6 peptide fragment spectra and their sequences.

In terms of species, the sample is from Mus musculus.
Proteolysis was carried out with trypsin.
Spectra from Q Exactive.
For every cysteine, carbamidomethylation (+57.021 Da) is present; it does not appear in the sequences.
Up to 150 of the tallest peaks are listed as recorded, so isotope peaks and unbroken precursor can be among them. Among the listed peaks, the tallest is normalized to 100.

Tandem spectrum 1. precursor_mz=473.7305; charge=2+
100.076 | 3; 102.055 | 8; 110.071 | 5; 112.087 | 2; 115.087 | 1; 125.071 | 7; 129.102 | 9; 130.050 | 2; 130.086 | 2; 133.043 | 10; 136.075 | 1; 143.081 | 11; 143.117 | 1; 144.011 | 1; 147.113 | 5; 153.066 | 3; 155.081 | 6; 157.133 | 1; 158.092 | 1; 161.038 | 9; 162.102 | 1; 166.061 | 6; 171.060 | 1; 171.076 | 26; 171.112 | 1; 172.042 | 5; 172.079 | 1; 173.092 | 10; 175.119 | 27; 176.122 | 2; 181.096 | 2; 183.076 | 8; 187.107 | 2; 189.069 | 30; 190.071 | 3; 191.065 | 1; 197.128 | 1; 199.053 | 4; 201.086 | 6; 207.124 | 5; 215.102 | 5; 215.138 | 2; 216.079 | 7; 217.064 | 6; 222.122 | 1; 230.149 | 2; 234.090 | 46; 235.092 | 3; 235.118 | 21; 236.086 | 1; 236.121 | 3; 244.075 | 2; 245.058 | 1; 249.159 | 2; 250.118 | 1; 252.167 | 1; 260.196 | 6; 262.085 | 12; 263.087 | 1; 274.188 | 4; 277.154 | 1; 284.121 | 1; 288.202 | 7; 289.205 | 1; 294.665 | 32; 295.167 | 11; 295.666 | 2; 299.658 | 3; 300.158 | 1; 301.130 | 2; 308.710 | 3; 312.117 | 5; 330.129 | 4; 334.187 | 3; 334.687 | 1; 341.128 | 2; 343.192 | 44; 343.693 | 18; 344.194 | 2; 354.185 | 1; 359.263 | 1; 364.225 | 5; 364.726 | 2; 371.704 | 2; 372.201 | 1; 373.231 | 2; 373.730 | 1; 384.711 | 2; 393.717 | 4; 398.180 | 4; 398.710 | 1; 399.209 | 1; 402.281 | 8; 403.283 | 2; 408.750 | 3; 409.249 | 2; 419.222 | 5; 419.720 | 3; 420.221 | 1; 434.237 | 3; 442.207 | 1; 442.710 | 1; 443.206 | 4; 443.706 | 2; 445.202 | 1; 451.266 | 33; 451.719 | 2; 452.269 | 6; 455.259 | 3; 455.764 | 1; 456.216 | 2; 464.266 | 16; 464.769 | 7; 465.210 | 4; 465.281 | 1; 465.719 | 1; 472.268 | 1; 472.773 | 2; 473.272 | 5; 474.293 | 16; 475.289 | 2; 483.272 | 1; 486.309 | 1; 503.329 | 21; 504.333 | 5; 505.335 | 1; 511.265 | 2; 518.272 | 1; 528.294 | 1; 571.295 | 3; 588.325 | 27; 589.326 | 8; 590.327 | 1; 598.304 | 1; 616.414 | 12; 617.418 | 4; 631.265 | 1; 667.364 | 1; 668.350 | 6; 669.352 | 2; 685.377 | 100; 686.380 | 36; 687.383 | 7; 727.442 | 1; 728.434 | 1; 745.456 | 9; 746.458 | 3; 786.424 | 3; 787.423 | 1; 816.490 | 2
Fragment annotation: [(175.119, "y1"), (288.202, "y2"), (451.266, "y3"), (588.325, "y4"), (294.665, "y4²⁺"), (685.377, "y5"), (343.192, "y5²⁺"), (786.424, "y6"), (393.717, "y6²⁺"), (262.085, "b2"), (330.129, "b5²⁺"), (158.092, "y1-NH3"), (434.237, "y3-NH3"), (571.295, "y4-NH3"), (668.350, "y5-NH3"), (384.711, "y6-H2O²⁺"), (244.075, "b2-H2O"), (341.128, "b3-H2O"), (133.043, "a1"), (234.090, "a2"), (207.124, "internal PH-CO"), (235.118, "internal PH"), (249.159, "internal YI-CO"), (277.154, "internal YI"), (301.130, "internal HY"), (398.180, "internal PHY"), (511.265, "internal PHYI"), (110.071, "immonium H"), (112.087, "immonium R-NH3"), (136.075, "immonium Y"), (176.122, "y1+i"), (235.092, "a2+i"), (236.121, "internal PH+i"), (263.087, "b2+i"), (289.205, "y2+i"), (295.167, "y4²⁺+i"), (295.666, "y4²⁺+2i"), (343.693, "y5²⁺+i"), (344.194, "y5²⁺+2i"), (452.269, "y3+i"), (589.326, "y4+i"), (590.327, "y4+2i"), (669.352, "y5-NH3+i"), (686.380, "y5+i"), (687.383, "y5+2i"), (787.423, "y6+i")]
Leading candidate: CTPHYIR (near certain, 99%)

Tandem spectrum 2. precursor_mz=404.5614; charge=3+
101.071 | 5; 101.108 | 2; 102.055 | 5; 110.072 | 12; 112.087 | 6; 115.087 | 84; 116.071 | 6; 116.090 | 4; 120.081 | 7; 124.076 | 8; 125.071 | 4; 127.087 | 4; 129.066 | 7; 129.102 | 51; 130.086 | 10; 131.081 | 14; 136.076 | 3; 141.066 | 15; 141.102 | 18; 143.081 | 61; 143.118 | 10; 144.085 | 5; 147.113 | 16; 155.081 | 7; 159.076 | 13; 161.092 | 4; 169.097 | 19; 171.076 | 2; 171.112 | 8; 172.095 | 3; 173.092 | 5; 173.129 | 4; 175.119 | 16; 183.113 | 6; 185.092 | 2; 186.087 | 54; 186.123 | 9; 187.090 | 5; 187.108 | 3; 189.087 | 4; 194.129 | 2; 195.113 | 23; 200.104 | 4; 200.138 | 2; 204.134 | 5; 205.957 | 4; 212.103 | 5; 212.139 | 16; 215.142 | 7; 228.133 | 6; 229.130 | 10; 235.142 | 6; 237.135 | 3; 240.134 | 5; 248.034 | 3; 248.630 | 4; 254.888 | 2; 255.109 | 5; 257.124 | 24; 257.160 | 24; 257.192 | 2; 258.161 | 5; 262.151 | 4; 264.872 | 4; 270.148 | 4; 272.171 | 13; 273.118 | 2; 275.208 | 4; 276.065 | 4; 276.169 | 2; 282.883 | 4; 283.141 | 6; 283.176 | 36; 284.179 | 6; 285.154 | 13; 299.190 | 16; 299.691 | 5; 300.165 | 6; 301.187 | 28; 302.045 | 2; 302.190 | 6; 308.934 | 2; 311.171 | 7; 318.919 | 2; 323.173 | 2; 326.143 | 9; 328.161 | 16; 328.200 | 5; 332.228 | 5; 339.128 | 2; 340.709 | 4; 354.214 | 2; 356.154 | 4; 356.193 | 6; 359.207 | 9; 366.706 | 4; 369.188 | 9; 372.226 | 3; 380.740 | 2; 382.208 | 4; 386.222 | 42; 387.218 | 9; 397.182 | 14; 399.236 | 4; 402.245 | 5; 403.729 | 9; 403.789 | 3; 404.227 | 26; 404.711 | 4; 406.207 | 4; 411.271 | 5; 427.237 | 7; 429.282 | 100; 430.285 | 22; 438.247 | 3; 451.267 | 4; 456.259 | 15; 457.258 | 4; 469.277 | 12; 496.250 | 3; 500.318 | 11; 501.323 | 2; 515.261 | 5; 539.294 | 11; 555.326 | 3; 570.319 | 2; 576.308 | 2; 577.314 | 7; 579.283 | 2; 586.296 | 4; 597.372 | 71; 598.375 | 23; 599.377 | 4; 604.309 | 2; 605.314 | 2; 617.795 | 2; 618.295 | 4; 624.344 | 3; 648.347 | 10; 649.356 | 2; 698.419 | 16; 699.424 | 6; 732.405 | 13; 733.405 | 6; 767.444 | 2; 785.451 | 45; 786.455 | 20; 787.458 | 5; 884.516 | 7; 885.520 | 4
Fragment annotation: [(147.113, "y1"), (275.208, "y2"), (332.228, "y3"), (429.282, "y4"), (215.142, "y4²⁺"), (500.318, "y5"), (597.372, "y6"), (299.190, "y6²⁺"), (698.419, "y7"), (785.451, "y8"), (884.516, "y9"), (143.081, "b2"), (200.104, "b3"), (257.124, "b4"), (328.161, "b5"), (129.102, "y1-H2O"), (130.086, "y1-NH3"), (411.271, "y4-H2O"), (340.709, "y7-H2O²⁺"), (767.444, "y8-H2O"), (469.277, "y10-H2O²⁺"), (125.071, "b2-H2O"), (496.250, "b7-H2O"), (115.087, "a2"), (229.130, "a4"), (300.165, "a5"), (101.071, "internal AG-CO"), (127.087, "internal PG-CO"), (129.066, "internal AG"), (141.102, "internal PA-CO"), (143.118, "internal AV-CO"), (155.081, "internal PG"), (161.092, "internal ST-CO"), (169.097, "internal PA"), (171.076, "internal ST-H2O"), (171.112, "internal AV"), (186.087, "internal AGG"), (186.123, "internal GK"), (187.108, "internal VS"), (189.087, "internal ST"), (228.133, "internal GAV"), (283.176, "internal PGK"), (285.154, "internal GGAV"), (323.173, "internal PAPG"), (354.214, "internal APGK"), (451.267, "internal PAPGK"), (101.108, "immonium K"), (116.090, "a2+i"), (144.085, "b2+i"), (187.090, "internal AGG+i"), (284.179, "internal PGK+i"), (299.691, "y6²⁺+i"), (430.285, "y4+i"), (501.323, "y5+i"), (598.375, "y6+i"), (599.377, "y6+2i"), (699.424, "y7+i"), (786.455, "y8+i"), (787.458, "y8+2i"), (885.520, "y9+i")]
Leading candidate: AAGGAVSTPAPGKK (near certain, 99%)
From protein: Nucleolar and coiled-body phosphoprotein 1 (Nolc1, E9Q5C9)

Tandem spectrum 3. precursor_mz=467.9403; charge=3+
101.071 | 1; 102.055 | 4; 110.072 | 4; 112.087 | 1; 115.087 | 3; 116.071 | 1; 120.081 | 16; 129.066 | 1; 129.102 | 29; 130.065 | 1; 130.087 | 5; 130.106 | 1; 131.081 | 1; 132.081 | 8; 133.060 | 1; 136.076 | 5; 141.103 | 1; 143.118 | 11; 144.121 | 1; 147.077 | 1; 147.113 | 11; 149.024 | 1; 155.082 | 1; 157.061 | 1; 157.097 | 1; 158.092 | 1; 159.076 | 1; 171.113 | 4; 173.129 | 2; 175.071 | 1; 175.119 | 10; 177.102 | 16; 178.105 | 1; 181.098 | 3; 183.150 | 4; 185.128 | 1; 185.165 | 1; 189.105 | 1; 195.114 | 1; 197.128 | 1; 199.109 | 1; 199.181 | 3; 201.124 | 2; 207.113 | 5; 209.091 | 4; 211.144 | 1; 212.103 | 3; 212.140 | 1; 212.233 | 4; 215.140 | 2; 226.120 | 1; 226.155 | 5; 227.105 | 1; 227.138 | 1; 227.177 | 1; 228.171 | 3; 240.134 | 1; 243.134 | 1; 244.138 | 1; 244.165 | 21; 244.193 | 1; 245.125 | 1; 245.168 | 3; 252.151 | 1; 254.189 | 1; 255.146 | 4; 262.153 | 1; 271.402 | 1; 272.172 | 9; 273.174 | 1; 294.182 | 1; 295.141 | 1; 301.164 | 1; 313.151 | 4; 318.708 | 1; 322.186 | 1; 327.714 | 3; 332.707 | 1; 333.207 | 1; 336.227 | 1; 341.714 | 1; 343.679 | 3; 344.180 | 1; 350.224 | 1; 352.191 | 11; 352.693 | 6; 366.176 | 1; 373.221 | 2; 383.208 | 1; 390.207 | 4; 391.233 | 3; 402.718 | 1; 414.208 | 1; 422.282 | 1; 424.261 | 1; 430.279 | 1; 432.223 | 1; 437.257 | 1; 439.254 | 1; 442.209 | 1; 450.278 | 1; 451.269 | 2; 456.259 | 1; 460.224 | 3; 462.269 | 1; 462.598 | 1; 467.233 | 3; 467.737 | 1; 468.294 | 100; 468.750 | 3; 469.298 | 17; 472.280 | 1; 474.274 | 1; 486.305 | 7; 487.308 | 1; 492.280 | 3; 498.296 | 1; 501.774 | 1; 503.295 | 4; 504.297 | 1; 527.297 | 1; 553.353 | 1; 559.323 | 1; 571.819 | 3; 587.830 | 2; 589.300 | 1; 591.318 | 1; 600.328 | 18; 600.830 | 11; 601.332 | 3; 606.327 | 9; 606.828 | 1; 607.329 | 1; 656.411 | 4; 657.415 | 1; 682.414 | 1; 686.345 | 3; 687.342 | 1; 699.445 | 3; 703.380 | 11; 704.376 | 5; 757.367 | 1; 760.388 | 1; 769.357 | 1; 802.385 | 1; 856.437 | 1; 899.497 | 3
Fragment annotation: [(147.113, "y1"), (244.165, "y2"), (391.233, "y3"), (492.280, "y4"), (606.327, "y5"), (703.380, "y6"), (352.191, "y6²⁺"), (402.718, "y7²⁺"), (587.830, "y10²⁺"), (228.171, "b2"), (699.445, "b6"), (350.224, "b6²⁺"), (129.102, "y1-H2O"), (130.087, "y1-NH3"), (226.155, "y2-H2O"), (227.138, "y2-NH3"), (373.221, "y3-H2O"), (474.274, "y4-H2O"), (589.300, "y5-NH3"), (686.345, "y6-NH3"), (343.679, "y6-NH3²⁺"), (211.144, "b2-NH3"), (682.414, "b6-NH3"), (341.714, "b6-NH3²⁺"), (462.269, "precursor-NH3³⁺"), (295.141, "internal TPN-H2O"), (313.151, "internal TPN"), (344.180, "internal LET"), (472.280, "internal KLET"), (102.055, "immonium E"), (120.081, "immonium F"), (130.106, "y1-H2O+i"), (245.168, "y2+i"), (352.693, "y6²⁺+i"), (607.329, "y5+i"), (687.342, "y6-NH3+i")]
Leading candidate: KVKLETPNTFPK (near certain, 99%)
From protein: Nucleolar and coiled-body phosphoprotein 1 (Nolc1, E9Q5C9)

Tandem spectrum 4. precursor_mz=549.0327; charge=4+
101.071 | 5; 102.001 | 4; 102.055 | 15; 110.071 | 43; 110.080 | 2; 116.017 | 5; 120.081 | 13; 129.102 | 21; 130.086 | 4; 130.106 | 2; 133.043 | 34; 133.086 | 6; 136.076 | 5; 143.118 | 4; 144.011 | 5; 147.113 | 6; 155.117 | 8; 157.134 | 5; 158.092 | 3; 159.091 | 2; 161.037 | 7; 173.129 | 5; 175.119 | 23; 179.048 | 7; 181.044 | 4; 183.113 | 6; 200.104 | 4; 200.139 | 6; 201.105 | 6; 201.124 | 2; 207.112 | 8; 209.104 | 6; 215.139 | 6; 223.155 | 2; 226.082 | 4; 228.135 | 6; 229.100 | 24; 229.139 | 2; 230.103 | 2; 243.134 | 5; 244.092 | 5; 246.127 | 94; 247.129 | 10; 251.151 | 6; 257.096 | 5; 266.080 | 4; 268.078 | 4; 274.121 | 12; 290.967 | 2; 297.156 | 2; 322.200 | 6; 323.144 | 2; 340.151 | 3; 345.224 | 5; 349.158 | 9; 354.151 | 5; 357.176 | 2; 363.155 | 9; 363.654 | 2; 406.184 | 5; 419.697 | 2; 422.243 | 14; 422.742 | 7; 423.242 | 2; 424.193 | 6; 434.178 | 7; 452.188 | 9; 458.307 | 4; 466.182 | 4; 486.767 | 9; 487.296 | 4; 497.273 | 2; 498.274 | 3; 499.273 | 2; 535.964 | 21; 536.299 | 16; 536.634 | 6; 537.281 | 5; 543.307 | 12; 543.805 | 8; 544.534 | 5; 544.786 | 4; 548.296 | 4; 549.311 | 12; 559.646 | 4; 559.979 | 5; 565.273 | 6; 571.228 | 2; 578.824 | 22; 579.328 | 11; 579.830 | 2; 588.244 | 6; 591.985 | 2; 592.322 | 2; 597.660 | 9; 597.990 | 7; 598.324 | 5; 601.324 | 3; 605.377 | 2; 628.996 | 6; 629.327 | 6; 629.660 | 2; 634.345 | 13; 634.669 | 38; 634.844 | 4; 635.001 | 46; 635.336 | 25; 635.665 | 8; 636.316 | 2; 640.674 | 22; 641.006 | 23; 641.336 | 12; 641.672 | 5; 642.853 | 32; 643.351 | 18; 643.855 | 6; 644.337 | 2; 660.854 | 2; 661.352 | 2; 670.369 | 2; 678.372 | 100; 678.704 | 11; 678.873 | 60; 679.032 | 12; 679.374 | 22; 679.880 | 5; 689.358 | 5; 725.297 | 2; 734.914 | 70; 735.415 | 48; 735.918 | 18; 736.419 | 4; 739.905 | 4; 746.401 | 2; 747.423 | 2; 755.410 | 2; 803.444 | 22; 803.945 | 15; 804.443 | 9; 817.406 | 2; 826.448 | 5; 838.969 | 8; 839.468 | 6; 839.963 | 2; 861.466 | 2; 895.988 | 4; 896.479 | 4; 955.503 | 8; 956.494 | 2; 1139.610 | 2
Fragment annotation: [(175.119, "y1"), (487.296, "y4"), (322.200, "y5²⁺"), (215.139, "y5³⁺"), (422.243, "y7²⁺"), (486.767, "y8²⁺"), (543.307, "y9²⁺"), (578.824, "y10²⁺"), (642.853, "y11²⁺"), (678.372, "y12²⁺"), (734.914, "y13²⁺"), (803.444, "y14²⁺"), (535.964, "y14³⁺"), (838.969, "y15²⁺"), (559.646, "y15³⁺"), (895.988, "y16²⁺"), (597.660, "y16³⁺"), (640.674, "y17³⁺"), (274.121, "b2"), (588.244, "b5"), (725.297, "b6"), (363.155, "b6²⁺"), (419.697, "b7²⁺"), (158.092, "y1-NH3"), (755.410, "y6-NH3"), (826.448, "y7-NH3"), (955.503, "y8-NH3"), (1139.610, "y10-NH3"), (634.345, "y11-NH3²⁺"), (354.151, "b6-H2O²⁺"), (133.043, "a1"), (246.127, "a2"), (544.534, "precursor-H2O⁴⁺"), (200.104, "internal AQ"), (209.104, "internal AH"), (223.155, "internal HL-CO"), (226.082, "internal EN-H2O"), (243.134, "internal LE"), (244.092, "internal EN"), (251.151, "internal HL"), (323.144, "internal NAH"), (357.176, "internal LEN"), (452.188, "internal ENAH"), (101.071, "immonium Q"), (102.055, "immonium E"), (110.071, "immonium H"), (247.129, "a2+i"), (363.654, "b6²⁺+i"), (422.742, "y7²⁺+i"), (423.242, "y7²⁺+2i"), (536.299, "y14³⁺+i"), (536.634, "y14³⁺+2i"), (543.805, "y9²⁺+i"), (544.786, "precursor-H2O⁴⁺+i"), (559.979, "y15³⁺+i"), (579.328, "y10²⁺+i"), (579.830, "y10²⁺+2i"), (597.990, "y16³⁺+i"), (598.324, "y16³⁺+2i"), (634.844, "y11-NH3²⁺+i"), (641.006, "y17³⁺+i"), (641.336, "y17³⁺+2i"), (641.672, "y17³⁺+3i"), (643.351, "y11²⁺+i"), (643.855, "y11²⁺+2i"), (678.873, "y12²⁺+i"), (679.374, "y12²⁺+2i"), (679.880, "y12²⁺+3i"), (735.415, "y13²⁺+i"), (735.918, "y13²⁺+2i"), (736.419, "y13²⁺+3i"), (803.945, "y14²⁺+i"), (804.443, "y14²⁺+2i"), (839.468, "y15²⁺+i"), (839.963, "y15²⁺+2i")]
Leading candidate: CLENAHLAQALEAERQALR (near certain, 99%)
From protein: Myosin phosphatase Rho-interacting protein (Mprip, P97434)

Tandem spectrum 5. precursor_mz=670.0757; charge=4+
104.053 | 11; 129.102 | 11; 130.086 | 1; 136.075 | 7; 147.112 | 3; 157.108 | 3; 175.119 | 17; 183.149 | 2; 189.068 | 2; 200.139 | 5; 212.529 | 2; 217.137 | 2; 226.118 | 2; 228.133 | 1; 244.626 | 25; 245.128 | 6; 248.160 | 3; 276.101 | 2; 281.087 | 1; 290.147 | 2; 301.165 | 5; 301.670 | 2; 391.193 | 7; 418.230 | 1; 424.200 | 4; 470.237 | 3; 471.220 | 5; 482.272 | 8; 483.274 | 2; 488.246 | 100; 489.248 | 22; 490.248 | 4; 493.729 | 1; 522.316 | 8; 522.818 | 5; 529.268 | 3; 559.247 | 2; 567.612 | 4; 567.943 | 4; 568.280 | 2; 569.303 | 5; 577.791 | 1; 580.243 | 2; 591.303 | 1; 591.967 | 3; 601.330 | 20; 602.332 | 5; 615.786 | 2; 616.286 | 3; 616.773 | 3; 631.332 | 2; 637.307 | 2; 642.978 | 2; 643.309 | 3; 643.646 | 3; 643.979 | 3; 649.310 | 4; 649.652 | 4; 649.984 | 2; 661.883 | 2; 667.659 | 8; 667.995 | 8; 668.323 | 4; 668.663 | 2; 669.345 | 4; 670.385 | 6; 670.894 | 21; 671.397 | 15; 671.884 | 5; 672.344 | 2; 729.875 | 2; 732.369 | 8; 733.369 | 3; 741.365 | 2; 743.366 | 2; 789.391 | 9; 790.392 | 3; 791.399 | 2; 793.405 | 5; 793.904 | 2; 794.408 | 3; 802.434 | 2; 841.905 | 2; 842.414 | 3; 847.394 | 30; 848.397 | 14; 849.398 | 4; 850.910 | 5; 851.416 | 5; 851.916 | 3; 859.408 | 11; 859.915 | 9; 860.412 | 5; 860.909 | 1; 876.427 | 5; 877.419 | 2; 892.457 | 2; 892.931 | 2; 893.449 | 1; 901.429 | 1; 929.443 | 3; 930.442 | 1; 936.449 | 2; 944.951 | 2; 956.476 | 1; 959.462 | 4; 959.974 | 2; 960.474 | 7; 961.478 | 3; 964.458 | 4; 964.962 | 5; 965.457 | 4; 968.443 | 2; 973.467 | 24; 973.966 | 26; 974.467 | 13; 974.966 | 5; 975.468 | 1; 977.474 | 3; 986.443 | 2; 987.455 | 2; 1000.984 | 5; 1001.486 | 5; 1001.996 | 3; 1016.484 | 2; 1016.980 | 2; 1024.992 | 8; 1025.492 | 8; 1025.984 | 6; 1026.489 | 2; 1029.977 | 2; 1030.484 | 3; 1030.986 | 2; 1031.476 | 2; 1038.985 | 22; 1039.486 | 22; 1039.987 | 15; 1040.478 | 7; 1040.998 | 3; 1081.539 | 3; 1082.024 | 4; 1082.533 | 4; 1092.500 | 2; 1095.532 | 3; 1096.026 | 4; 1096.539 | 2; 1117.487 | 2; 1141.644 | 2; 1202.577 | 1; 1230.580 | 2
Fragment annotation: [(175.119, "y1"), (290.147, "y2"), (391.193, "y3"), (488.246, "y4"), (244.626, "y4²⁺"), (601.330, "y5"), (301.165, "y5²⁺"), (789.391, "y7"), (876.427, "y8"), (977.474, "y9"), (1092.500, "y10"), (859.408, "y15²⁺"), (482.272, "b4"), (569.303, "b5"), (732.369, "b6"), (847.394, "b7"), (424.200, "b7²⁺"), (960.474, "b8"), (529.268, "b9²⁺"), (793.405, "b13²⁺"), (850.910, "b14²⁺"), (567.612, "b14³⁺"), (901.429, "b15²⁺"), (944.951, "b16²⁺"), (973.467, "b17²⁺"), (649.310, "b17³⁺"), (1038.985, "b18²⁺"), (1095.532, "b19²⁺"), (157.108, "y1-H2O"), (470.237, "y4-H2O"), (471.220, "y4-NH3"), (959.462, "y9-H2O"), (841.905, "b14-H2O²⁺"), (842.414, "b14-NH3²⁺"), (892.931, "b15-NH3²⁺"), (936.449, "b16-NH3²⁺"), (964.458, "b17-H2O²⁺"), (964.962, "b17-NH3²⁺"), (1029.977, "b18-H2O²⁺"), (1030.484, "b18-NH3²⁺"), (189.068, "internal GM"), (276.101, "internal SGM"), (104.053, "immonium M"), (136.075, "immonium Y"), (245.128, "y4²⁺+i"), (301.670, "y5²⁺+i"), (483.274, "b4+i"), (489.248, "y4+i"), (490.248, "y4+2i"), (567.943, "b14³⁺+i"), (568.280, "b14³⁺+2i"), (602.332, "y5+i"), (733.369, "b6+i"), (790.392, "y7+i"), (791.399, "y7+2i"), (793.904, "b13²⁺+i"), (794.408, "b13²⁺+2i"), (848.397, "b7+i"), (849.398, "b7+2i"), (851.416, "b14²⁺+i"), (851.916, "b14²⁺+2i"), (859.915, "y15²⁺+i"), (860.412, "y15²⁺+2i"), (860.909, "y15²⁺+3i"), (961.478, "b8+i"), (965.457, "b17-NH3²⁺+i"), (973.966, "b17²⁺+i"), (974.467, "b17²⁺+2i"), (974.966, "b17²⁺+3i"), (1030.986, "b18-NH3²⁺+i"), (1039.486, "b18²⁺+i"), (1039.987, "b18²⁺+2i"), (1096.026, "b19²⁺+i")]
Leading candidate: RPIDSYDLPKREDDTSGMLPTDR (near certain, 99%)
From protein: LIM domain only 7 (Lmo7, A0AAQ4VMW3)

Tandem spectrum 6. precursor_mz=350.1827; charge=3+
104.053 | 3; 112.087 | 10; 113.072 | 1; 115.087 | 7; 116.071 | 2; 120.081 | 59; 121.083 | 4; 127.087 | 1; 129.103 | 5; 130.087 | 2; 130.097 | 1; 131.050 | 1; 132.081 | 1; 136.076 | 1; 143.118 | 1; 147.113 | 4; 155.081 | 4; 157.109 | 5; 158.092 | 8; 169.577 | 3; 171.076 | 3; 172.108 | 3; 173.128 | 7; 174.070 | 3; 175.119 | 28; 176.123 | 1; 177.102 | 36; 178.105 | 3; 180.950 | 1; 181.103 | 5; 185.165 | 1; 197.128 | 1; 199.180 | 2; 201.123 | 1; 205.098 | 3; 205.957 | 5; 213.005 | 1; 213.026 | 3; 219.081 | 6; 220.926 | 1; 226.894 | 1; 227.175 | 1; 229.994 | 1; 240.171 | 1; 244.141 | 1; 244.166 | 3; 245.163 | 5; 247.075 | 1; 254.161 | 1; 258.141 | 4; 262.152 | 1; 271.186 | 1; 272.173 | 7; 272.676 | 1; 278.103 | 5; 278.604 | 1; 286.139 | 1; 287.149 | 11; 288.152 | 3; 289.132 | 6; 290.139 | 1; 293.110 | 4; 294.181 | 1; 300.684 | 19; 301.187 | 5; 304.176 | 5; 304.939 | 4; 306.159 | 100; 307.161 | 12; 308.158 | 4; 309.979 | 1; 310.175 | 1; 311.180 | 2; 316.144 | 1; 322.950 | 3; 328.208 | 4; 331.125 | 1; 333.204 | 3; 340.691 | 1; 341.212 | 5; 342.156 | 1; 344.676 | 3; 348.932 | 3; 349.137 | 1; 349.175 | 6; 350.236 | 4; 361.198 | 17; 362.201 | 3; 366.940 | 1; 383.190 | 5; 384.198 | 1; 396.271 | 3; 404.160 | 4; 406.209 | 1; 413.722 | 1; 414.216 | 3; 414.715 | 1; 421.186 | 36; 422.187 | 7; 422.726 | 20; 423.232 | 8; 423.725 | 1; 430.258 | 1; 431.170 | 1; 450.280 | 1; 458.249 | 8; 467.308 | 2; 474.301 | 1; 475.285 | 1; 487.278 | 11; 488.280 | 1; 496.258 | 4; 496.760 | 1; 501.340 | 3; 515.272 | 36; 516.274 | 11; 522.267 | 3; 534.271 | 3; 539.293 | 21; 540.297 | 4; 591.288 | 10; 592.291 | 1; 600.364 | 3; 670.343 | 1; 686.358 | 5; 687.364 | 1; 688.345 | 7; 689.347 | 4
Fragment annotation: [(175.119, "y1"), (306.159, "y2"), (421.186, "y3"), (534.271, "y4"), (591.288, "y5"), (688.345, "y6"), (344.676, "y6²⁺"), (422.726, "y7²⁺"), (496.258, "y8²⁺"), (205.098, "b2"), (361.198, "b3"), (181.103, "b3²⁺"), (458.249, "b4"), (515.272, "b5"), (258.141, "b5²⁺"), (157.109, "y1-H2O"), (158.092, "y1-NH3"), (289.132, "y2-NH3"), (404.160, "y3-NH3"), (413.722, "y7-H2O²⁺"), (414.216, "y7-NH3²⁺"), (177.102, "a2"), (333.204, "a3"), (430.258, "a4"), (487.278, "a5"), (127.087, "internal PG-CO"), (155.081, "internal PG"), (219.081, "internal DM-CO"), (247.075, "internal DM"), (254.161, "internal RP"), (286.139, "internal GLD"), (304.176, "internal FR"), (311.180, "internal RPG"), (383.190, "internal PGLD"), (104.053, "immonium M"), (112.087, "immonium R-NH3"), (120.081, "immonium F"), (121.083, "immonium F+i"), (176.123, "y1+i"), (178.105, "a2+i"), (290.139, "y2-NH3+i"), (307.161, "y2+i"), (362.201, "b3+i"), (384.198, "internal PGLD+i"), (414.715, "y7-NH3²⁺+i"), (422.187, "y3+i"), (423.232, "y7²⁺+i"), (488.280, "a5+i"), (496.760, "y8²⁺+i"), (516.274, "b5+i"), (592.291, "y5+i"), (689.347, "y6+i")]
Leading candidate: GFRPGLDMR (near certain, 99%)
From protein: Liprin-beta-1 (Ppfibp1, Q8C8U0)